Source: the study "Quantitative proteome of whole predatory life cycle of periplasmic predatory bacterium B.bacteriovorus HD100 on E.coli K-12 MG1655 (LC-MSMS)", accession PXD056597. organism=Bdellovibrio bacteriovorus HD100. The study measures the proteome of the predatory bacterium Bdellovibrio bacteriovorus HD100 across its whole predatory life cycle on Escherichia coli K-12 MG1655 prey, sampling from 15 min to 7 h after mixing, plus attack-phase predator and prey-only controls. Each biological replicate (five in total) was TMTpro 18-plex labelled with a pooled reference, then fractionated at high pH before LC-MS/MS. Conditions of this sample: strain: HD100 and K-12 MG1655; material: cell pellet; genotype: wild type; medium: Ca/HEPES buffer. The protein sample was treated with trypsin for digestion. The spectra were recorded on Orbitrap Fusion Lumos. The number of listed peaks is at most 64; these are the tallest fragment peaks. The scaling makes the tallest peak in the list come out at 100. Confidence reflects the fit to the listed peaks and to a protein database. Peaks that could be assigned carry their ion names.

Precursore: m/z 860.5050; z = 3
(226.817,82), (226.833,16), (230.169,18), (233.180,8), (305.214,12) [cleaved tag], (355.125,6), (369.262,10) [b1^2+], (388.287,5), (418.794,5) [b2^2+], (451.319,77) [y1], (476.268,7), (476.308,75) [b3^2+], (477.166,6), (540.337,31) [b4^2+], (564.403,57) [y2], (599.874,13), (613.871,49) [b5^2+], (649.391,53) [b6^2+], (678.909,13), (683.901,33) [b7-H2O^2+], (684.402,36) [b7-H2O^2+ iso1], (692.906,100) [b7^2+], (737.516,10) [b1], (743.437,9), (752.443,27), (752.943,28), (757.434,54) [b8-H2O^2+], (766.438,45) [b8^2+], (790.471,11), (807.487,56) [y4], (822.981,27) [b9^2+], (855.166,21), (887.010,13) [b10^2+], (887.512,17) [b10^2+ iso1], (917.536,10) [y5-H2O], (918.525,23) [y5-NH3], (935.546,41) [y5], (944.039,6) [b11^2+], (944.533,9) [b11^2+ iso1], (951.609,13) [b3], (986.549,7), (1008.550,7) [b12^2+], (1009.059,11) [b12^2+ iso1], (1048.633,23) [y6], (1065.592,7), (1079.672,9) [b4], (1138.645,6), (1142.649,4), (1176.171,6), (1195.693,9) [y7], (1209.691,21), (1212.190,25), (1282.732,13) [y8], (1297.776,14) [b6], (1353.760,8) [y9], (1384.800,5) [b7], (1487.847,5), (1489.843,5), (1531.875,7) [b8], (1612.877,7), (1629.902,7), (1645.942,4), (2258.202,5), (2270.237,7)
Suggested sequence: [+304.2071]-K[+304.2071]VDQFASFLQNELK[+304.2071]
P(correct): 0.99
Bonds covered: 13 of 13; Protein: Long-chain-fatty-acid--CoA ligase (fadD, Q6MM42); Position in protein: 57-70; Protein's organism: Bdellovibrio bacteriovorus; Order not shown by the fragments: none